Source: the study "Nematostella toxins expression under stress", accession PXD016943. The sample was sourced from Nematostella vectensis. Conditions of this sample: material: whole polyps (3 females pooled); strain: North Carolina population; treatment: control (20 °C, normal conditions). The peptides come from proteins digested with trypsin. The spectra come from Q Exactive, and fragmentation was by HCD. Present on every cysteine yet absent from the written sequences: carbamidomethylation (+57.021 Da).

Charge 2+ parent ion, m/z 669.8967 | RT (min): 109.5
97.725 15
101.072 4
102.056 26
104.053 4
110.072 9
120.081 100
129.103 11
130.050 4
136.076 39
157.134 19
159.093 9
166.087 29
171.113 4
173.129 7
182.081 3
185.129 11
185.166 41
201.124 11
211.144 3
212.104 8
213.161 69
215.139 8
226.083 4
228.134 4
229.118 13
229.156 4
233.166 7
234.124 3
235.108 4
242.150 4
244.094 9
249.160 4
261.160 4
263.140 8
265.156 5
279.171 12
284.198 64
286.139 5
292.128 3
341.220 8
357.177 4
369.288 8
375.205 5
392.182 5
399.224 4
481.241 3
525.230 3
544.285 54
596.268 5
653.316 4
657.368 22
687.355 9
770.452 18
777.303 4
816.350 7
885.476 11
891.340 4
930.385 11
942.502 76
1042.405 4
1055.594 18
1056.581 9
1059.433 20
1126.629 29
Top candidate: VLAIGDLLPNGTR, confident
Formula: C59H103N17O18
Bond coverage: 7 of 12
Protein: Pyruvate carboxylase (NEMVEDRAFT_v1g159334, A7RIZ0)
Position in protein: 1021-1033
Species: Nematostella vectensis
Precursor neutral mass: 1337.779 Da
Interpreted peaks: internal-LA-CO 157.134, internal-IG 171.113, internal-LA 185.129, a2 185.166, internal-DL-CO 201.124, internal-LP 211.144, internal-PN 212.104, b2 213.161, internal-DL 229.118, internal-AIG 242.150, b3 284.198, internal-IGD 286.139, internal-AIGD 357.177, internal-IGDL 399.224, y5 544.285, y6 657.368, y7 770.452, y8 885.476, y9 942.502, y10 1055.594, y11 1126.629